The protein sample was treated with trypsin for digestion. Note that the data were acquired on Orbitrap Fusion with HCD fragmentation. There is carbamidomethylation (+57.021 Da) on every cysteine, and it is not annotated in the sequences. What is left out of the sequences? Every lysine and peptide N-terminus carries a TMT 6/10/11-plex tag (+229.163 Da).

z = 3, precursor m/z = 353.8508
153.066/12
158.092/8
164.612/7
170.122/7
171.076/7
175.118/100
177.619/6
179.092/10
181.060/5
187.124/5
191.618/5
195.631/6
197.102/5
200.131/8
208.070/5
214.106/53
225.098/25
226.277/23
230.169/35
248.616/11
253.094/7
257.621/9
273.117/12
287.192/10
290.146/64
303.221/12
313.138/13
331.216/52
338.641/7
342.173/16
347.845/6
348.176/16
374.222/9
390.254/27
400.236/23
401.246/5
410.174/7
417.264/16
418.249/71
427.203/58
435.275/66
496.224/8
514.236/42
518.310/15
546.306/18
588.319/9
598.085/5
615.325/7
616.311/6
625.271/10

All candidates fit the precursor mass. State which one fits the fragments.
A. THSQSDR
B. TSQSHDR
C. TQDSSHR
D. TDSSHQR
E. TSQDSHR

It's B: TSQSHDR. How many b and y ions does each candidate match? 3 for A, 9 for B, 2 for C, 2 for D and 6 for E.

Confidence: firm, 99%
What each peak is: y1 = 175.118 | b2 = 418.249 | y2 = 290.146 | y3 = 427.203 | y3++ = 214.106 | b1 = 331.216 | y4 = 514.236 | tag ion = 230.169 | a2 = 390.254 | int(SH) = 225.098 | b2-H2O = 400.236 | b3 = 546.306 | prec-NH3+++ = 348.176 | a3 = 518.310 | y5-NH3++ = 313.138 | a1 = 303.221 | y2-NH3 = 273.117 | y4-H2O++ = 248.616 | y5-NH3 = 625.271 | y4++ = 257.621 | y1-NH3 = 158.092 | y4-H2O = 496.224 | y3-NH3 = 410.174 | b4-H2O = 615.325 | int(HD) = 253.094 | b4-NH3 = 616.311 | prec-H2O+++ = 347.845 | int(SH-CO) = 197.102